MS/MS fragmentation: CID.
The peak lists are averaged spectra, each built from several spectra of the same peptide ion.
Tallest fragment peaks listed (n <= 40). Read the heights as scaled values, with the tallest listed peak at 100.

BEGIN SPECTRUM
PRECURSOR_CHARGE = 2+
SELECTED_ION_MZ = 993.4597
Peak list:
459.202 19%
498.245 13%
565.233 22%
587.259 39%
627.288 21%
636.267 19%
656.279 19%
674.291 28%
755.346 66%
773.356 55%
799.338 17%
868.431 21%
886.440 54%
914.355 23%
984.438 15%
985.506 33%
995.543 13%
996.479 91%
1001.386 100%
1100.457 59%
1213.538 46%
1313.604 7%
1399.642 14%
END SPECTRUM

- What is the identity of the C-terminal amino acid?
  Arginine (R)

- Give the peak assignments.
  [(459.202, "b4"), (565.233, "y4"), (587.259, "b5"), (636.267, "y5"), (656.279, "b6-18"), (674.291, "b6"), (755.346, "b7-18"), (773.356, "b7"), (799.338, "y6"), (868.431, "b8-18"), (886.440, "b8"), (914.355, "y7"), (984.438, "precursor-18^2+"), (985.506, "b9"), (1001.386, "y8"), (1100.457, "y9"), (1213.538, "y10"), (1399.642, "y12")]

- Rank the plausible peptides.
  TDIEQSVIVSDYAQM[Oxidation]DR
Reliability: near certain, 99%

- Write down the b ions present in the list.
  b4, b5, b6, b7, b8 and b9.

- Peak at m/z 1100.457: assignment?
  The signal at m/z 1100.457 corresponds to y9, namely the last 9 residues (VSDYAQMDR), charge 1+.